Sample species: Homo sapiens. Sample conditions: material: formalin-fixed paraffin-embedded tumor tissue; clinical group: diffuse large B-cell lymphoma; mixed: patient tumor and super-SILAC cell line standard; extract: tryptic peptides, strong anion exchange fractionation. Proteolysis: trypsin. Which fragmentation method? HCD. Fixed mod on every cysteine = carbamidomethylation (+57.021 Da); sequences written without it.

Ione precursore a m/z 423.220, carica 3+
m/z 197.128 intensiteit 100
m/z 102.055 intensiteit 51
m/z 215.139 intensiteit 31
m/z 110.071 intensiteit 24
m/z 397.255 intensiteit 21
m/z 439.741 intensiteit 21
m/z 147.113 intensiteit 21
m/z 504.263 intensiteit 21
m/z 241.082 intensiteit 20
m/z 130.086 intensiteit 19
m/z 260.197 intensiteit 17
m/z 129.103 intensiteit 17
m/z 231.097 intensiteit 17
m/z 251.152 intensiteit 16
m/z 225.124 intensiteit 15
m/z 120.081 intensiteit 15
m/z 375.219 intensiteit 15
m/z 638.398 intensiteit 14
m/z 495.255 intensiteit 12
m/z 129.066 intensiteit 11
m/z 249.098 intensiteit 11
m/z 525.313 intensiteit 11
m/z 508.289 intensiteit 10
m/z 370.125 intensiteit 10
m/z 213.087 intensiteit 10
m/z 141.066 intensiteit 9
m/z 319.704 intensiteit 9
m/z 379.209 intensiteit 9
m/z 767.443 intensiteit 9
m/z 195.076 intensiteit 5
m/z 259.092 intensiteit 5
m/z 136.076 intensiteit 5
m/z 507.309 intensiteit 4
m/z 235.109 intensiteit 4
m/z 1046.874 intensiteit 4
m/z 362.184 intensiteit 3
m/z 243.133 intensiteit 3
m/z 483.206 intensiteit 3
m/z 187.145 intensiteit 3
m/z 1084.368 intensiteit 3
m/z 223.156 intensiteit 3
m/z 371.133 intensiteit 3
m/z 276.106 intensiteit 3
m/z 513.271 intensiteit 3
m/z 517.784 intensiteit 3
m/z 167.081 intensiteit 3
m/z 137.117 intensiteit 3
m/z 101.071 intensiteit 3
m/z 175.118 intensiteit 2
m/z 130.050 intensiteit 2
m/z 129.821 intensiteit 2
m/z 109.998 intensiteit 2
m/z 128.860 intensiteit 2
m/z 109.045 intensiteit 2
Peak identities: 147.11 -> y1, 260.20 -> y2, 397.26 -> y3, 525.31 -> y4, 638.40 -> y5, 319.70 -> y5 2+, 767.44 -> y6, 513.27 -> y8 2+, 243.13 -> b2, 129.10 -> y1-H2O, 130.09 -> y1-NH3, 508.29 -> y4-NH3, 375.22 -> y6-H2O 2+, 439.74 -> y7-H2O 2+, 504.26 -> y8-H2O 2+, 225.12 -> b2-H2O, 483.21 -> b4-H2O, 102.06 -> a1, 215.14 -> a2, 223.16 -> internal-HL-CO, 231.10 -> internal-EE-CO, 241.08 -> internal-EE-H2O, 251.15 -> internal-HL, 259.09 -> internal-EE, 379.21 -> internal-LQH, 101.07 -> immonium Q, 110.07 -> immonium H
Candidate sequences:
#1 ELEEELQHLK (90%)
Elemental formula: C55H90N14O20; Explained intensity: 63%; Bond coverage: 7 of 9; Source protein: TATA element modulatory factor (TMF1, P82094); Residues the ladder does not order: E1-L2